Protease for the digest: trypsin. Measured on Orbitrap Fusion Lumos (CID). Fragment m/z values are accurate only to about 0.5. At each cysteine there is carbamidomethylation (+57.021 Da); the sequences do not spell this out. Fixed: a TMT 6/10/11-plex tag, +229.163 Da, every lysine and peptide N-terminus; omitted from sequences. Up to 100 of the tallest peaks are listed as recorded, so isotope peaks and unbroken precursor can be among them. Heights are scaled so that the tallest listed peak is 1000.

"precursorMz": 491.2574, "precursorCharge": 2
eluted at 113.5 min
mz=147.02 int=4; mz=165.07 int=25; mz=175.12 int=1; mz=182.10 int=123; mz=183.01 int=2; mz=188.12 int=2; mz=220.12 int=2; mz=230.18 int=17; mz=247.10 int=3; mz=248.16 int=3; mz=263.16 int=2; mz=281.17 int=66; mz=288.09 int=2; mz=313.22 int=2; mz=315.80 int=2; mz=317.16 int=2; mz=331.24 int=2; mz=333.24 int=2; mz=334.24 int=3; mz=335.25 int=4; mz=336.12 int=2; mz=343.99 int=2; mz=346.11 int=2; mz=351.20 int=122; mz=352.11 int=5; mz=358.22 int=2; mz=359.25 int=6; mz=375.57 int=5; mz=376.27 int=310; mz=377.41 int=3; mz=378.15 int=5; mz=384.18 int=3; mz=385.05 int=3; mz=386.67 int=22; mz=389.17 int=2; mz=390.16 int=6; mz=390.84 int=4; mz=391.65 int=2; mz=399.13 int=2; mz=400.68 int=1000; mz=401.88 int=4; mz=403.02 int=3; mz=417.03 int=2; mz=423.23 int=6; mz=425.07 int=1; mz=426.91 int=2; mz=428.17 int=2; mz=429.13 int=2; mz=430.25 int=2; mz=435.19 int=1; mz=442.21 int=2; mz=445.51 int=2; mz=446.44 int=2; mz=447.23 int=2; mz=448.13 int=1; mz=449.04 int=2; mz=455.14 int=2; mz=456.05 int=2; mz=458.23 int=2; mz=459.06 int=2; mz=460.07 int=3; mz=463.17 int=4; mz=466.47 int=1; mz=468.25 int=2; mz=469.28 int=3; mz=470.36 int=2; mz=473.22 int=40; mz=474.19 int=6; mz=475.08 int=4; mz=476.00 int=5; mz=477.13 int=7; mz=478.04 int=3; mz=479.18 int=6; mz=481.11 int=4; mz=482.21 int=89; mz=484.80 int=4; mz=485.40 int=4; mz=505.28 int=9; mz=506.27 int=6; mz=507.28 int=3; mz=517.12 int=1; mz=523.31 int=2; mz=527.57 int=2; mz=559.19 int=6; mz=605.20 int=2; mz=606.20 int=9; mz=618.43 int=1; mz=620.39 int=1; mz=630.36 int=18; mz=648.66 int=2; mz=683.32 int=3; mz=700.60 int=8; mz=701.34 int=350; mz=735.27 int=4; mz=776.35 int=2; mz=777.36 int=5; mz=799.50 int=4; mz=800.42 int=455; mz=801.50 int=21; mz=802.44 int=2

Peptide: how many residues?
Peptide length = 7 residues.

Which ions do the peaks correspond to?
y(1)	182.10
y(2)	281.17
b(5)	701.34
b(6)	800.42
y(1)-NH3	165.07
p-H2O²⁺	482.21
b(6) iso1	801.50

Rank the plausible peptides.
EAEAAVY (99%)

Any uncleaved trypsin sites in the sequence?
None present.